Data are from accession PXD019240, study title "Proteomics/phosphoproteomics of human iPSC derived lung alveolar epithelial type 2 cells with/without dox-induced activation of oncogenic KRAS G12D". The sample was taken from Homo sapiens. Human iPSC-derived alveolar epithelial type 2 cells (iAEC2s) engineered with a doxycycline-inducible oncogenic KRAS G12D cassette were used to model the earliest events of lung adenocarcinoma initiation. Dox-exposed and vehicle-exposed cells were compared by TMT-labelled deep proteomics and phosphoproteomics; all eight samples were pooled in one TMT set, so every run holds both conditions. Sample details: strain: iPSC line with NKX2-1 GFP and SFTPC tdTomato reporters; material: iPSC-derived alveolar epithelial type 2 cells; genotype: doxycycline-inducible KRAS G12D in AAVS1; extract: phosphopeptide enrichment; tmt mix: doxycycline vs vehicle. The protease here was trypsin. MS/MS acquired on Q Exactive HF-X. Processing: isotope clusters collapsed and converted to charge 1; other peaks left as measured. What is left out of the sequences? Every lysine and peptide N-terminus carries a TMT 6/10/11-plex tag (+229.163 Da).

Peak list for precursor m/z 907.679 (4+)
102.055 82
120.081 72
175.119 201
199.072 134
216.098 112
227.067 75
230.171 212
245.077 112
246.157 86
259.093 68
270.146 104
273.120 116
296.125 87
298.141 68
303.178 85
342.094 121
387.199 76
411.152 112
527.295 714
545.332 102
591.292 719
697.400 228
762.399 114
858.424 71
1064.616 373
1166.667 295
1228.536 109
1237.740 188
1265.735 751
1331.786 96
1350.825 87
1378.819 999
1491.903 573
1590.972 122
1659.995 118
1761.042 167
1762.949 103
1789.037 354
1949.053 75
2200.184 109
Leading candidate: TFNKDT[Phospho]VIIVSEPSEDEES[Phospho]QGLPTM[Oxidation]AR
Reliability: 0.20
Could also be: TFNKDTVIIVS[Phospho]EPSEDEES[Phospho]QGLPTM[Oxidation]AR (confidence 0.10); TFNKDT[Phospho]VIIVS[Phospho]EPSEDEESQGLPTM[Oxidation]AR (confidence 0.10); TFNKDTVIIVSEPS[Phospho]EDEES[Phospho]QGLPTM[Oxidation]AR (confidence 0.05)
Observed mass: 3626.687 Da
Peak labels under the best match: [(175.119, "y1"), (246.157, "y2"), (591.292, "y5"), (1064.616, "b5"), (527.295, "y5-CH4SO"), (697.400, "y7-CH4SO"), (102.055, "E immonium"), (120.081, "F immonium"), (230.171, "tag ion")]